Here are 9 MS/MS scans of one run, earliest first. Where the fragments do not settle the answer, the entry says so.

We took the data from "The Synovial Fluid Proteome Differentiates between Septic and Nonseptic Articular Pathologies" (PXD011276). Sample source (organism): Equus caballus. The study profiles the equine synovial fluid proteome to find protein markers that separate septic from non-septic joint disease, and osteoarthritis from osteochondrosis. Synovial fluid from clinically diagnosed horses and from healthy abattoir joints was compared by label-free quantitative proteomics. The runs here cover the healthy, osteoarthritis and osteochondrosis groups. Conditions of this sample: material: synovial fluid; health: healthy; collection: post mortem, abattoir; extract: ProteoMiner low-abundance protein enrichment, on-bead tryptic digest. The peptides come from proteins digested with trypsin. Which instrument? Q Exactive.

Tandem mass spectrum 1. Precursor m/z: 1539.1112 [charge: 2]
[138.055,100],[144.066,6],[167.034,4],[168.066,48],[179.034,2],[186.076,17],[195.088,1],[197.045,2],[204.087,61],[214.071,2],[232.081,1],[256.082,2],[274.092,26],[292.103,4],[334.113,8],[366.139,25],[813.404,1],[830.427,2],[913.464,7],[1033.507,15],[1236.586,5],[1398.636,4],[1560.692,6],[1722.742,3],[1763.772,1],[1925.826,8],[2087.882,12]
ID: unknown

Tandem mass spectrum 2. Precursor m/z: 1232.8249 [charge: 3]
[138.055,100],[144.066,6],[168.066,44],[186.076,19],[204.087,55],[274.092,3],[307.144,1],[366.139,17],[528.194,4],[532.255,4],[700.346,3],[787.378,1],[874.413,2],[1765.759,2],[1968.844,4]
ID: LSC(cam)NSSGWSSPAPQC(cam)K, glycosylated (about 1931 Da of glycan, composition uncertain), 90%
Peak identities:
ion	m/z
ox HexNAc fragment	138.055
ox HexNAc fragment	144.066
ox HexNAc-2H2O	168.066
ox HexNAc-H2O	186.076
ox HexNAc	204.087
y2	307.144
ox HexHexNAc	366.139
ox Hex2HexNAc	528.194
y4	532.255
y6	700.346
y7	787.378
y8	874.413
Y0	1765.759
Y1	1968.844

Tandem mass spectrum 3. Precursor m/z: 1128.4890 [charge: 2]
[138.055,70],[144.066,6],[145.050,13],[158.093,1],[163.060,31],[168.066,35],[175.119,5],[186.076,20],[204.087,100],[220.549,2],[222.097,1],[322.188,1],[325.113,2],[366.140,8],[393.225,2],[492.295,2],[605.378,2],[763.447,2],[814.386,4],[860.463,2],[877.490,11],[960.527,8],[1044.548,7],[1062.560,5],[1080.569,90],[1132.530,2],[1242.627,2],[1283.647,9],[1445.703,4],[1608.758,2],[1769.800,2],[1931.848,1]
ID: N(HexNAc2Hex6)GTLVAFR, 90%
Formula: C91H150N14O51
Protein match: SMB domain-containing protein (F6VTD3)
Protein positions: 125-132
Residues the ladder does not order: G2-T3
Peak identities:
ion	m/z
ox HexNAc fragment	138.055
ox HexNAc fragment	144.066
y1-17	158.093
ox HexNAc-2H2O	168.066
y1	175.119
ox HexNAc-H2O	186.076
ox HexNAc	204.087
y2	322.188
ox HexHexNAc	366.140
y3	393.225
y4	492.295
y5	605.378
y7	763.447
Y0	877.490
Y1	1080.569
Y2	1283.647
Y3	1445.703
Y5	1769.800

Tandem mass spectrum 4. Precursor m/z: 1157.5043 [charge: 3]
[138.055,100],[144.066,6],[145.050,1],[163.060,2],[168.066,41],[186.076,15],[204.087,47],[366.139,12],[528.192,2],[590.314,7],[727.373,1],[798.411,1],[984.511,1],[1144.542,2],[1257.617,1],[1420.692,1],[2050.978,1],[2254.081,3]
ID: SSLN(HexNAc3Hex5)QTYIC(cam)SVAHPASSTK, 90%
Formula: C140H228N28O71S
Protein match: Immunoglobulin heavy constant mu (IGHM, H9GZQ9)
Protein positions: 203-221
Residues the ladder does not order: S1-T6, S10-V11, P14-K19
Peak identities:
ion	m/z
ox HexNAc fragment	138.055
ox HexNAc fragment	144.066
ox HexNAc-2H2O	168.066
ox HexNAc-H2O	186.076
ox HexNAc	204.087
ox HexHexNAc	366.139
ox Hex2HexNAc	528.192
y6	590.314
y7	727.373
y8	798.411
y10	984.511
y11	1144.542
y12	1257.617
y13	1420.692
Y0	2050.978
Y1	2254.081

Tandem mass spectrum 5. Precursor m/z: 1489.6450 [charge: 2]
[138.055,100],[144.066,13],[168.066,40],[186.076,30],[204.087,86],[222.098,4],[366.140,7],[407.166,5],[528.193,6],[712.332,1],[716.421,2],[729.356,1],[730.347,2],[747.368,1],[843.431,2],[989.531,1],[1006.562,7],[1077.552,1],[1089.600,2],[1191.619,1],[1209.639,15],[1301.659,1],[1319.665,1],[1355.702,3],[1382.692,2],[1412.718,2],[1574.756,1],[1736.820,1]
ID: unassigned

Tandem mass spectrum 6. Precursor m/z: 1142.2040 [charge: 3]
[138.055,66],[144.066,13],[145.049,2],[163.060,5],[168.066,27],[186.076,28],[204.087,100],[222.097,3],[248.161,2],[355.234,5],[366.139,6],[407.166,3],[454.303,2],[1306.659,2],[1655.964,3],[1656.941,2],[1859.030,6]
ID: LLQVVYLHTNNITK with an N-glycan of about 1769 Da, composition not settled, 90%
Peak identities:
ion	m/z
ox HexNAc fragment	138.055
ox HexNAc fragment	144.066
ox HexNAc-2H2O	168.066
ox HexNAc-H2O	186.076
ox HexNAc	204.087
y2	248.161
b3	355.234
ox HexHexNAc	366.139
b4	454.303
Y0	1655.964
Y1	1859.030

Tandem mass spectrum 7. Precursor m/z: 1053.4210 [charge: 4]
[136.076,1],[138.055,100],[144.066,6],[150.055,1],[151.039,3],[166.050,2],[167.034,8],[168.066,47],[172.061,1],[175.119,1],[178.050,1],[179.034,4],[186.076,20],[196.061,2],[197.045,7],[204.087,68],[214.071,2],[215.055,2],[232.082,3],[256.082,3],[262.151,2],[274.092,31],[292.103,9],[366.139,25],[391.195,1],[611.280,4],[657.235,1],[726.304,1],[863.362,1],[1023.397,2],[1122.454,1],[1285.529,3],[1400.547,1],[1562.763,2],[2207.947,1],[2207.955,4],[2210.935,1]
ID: none found

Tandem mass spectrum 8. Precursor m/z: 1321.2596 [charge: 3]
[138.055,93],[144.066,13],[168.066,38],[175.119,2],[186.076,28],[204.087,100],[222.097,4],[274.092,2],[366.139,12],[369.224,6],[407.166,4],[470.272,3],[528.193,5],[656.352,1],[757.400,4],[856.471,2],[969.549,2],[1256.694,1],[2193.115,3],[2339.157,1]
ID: FIN(HexNAc5Hex5Fuc1)ETESTVIVTWTPPR, 90%
Formula: C167H265N27O82
Protein match: Fibronectin (FN1, Q28377)
Protein positions: 1005-1021
Residues the ladder does not order: F1-E6, S7-V9
Peak identities:
ion	m/z
ox HexNAc fragment	138.055
ox HexNAc fragment	144.066
ox HexNAc-2H2O	168.066
y1	175.119
ox HexNAc-H2O	186.076
ox HexNAc	204.087
ox HexHexNAc	366.139
y3	369.224
y4	470.272
ox Hex2HexNAc	528.193
y5	656.352
y6	757.400
y7	856.471
y8	969.549
y11	1256.694
Y1	2193.115
Y1+Fuc	2339.157

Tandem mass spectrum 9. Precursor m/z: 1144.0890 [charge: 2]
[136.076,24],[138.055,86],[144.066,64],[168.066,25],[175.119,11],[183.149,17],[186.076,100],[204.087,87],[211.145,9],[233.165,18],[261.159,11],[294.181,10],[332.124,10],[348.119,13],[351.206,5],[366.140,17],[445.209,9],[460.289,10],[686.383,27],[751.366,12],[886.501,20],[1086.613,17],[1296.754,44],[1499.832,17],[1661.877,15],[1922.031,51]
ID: LFDSYPITVTVPEVVSR plus O-linked sugar of composition HexNAc1Hex1 (+365.132 Da), site not determined, 90%
Peak identities:
ion	m/z
immonium Y	136.076
ox HexNAc fragment	138.055
ox HexNAc fragment	144.066
ox HexNAc-2H2O	168.066
y1	175.119
PI-28 internal	183.149
ox HexNAc-H2O	186.076
ox HexNAc	204.087
PI internal	211.145
a2	233.165
b2	261.159
ox HexHexNAc	366.140
b4-18	445.209
y4	460.289
y6	686.383
y8	886.501
y10	1086.613
y12	1296.754
y15	1661.877
Y0	1922.031